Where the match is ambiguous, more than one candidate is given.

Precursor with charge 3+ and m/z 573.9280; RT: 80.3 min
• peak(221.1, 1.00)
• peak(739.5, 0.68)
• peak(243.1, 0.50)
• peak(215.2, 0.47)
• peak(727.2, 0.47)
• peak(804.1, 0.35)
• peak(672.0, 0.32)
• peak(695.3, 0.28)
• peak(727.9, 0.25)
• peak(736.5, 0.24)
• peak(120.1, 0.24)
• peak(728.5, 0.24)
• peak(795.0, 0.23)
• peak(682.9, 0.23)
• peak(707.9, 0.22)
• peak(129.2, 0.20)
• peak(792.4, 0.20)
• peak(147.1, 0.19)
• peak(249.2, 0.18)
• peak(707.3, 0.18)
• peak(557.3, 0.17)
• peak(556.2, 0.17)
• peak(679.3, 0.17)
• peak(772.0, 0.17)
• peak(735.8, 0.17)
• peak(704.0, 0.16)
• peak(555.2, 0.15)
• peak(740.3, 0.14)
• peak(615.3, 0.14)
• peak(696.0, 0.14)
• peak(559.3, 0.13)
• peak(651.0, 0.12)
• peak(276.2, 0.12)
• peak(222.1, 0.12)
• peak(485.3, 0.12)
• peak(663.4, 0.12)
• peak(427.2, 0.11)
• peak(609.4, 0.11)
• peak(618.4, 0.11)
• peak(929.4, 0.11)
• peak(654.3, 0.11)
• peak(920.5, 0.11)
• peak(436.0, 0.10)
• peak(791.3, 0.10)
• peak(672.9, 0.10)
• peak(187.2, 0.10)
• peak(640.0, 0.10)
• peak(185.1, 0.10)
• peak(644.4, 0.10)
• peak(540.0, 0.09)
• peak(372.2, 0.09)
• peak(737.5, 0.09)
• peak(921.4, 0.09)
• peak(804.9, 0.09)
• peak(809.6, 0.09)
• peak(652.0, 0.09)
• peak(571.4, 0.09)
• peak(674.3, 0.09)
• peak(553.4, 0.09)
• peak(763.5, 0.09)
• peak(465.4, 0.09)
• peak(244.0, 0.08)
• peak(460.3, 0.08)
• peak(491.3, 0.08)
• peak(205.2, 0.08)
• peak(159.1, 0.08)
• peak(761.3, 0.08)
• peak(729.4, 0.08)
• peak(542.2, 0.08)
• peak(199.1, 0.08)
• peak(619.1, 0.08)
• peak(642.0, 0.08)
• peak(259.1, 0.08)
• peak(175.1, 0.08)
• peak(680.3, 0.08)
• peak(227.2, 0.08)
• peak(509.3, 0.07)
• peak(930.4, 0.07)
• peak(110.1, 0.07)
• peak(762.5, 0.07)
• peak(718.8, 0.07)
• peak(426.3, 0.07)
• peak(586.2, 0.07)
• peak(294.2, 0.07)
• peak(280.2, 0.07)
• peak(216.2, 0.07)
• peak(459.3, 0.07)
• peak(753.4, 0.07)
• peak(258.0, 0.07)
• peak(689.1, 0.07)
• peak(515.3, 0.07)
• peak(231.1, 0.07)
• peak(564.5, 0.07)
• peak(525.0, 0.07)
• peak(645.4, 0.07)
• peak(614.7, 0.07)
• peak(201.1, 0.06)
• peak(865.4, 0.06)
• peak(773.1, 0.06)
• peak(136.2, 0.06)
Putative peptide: IELEEWEHVTC(+57.02)M(+15.99)K
Match confidence: 99%
Close rivals: none found
Bond coverage: 10 of 12
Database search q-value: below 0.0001
Protein's organism: Mus musculus
Neutral mass: 1718.762 Da
Marked peaks:
y1	147.1
y2	294.2
y4	555.2
y5	654.3
y6	791.3
y7	920.5
y9++	618.4
y10++	682.9
y11++	739.5
y12++	804.1
b2	243.1
b4	485.3
b7	929.4
b7++	465.4
a2	215.2
imm H	110.1
imm W	159.1
b7 13C	930.4

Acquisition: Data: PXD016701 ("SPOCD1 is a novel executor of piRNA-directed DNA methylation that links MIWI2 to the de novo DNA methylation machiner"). The sample under study is from Mus musculus. Digested with trypsin. Instrument and fragmentation method: Orbitrap Fusion Lumos, HCD. Low-resolution MS/MS; allow 0.5 m/z on fragment masses.